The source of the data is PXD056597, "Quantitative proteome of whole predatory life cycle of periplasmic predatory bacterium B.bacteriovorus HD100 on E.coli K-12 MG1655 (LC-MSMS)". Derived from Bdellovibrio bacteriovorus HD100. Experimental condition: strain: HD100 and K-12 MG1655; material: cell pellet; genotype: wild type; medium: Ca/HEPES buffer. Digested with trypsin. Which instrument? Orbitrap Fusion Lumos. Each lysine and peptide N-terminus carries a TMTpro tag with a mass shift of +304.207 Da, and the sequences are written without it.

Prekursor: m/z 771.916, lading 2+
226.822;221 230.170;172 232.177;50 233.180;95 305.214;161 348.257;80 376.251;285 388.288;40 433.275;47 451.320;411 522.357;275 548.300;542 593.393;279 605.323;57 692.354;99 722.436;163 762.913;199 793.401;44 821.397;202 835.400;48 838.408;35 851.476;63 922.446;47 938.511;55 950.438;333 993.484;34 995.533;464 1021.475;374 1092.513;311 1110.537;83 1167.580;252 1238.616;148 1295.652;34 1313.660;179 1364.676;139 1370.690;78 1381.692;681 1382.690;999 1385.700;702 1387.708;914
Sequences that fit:
* AGDGSEEAAK	99%
Intensity explained: 51%
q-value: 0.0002
Protein match: Uncharacterized protein (Bd2687, Q6MJT1)
Species: Bdellovibrio bacteriovorus
Measured neutral mass: 1541.817 Da
Explained peaks: 451.32 = y1 | 522.36 = y2 | 593.39 = y3 | 722.44 = y4 | 851.48 = y5 | 938.51 = y6 | 995.53 = y7 | 1167.58 = y9 | 376.25 = b1 | 433.28 = b2 | 548.30 = b3 | 605.32 = b4 | 692.35 = b5 | 821.40 = b6 | 950.44 = b7 | 1021.48 = b8 | 1092.51 = b9 | 348.26 = a1 | 793.40 = a6 | 922.45 = a7 | 993.48 = a8 | 762.91 = p-H2O(2+) | 305.21 = whole tag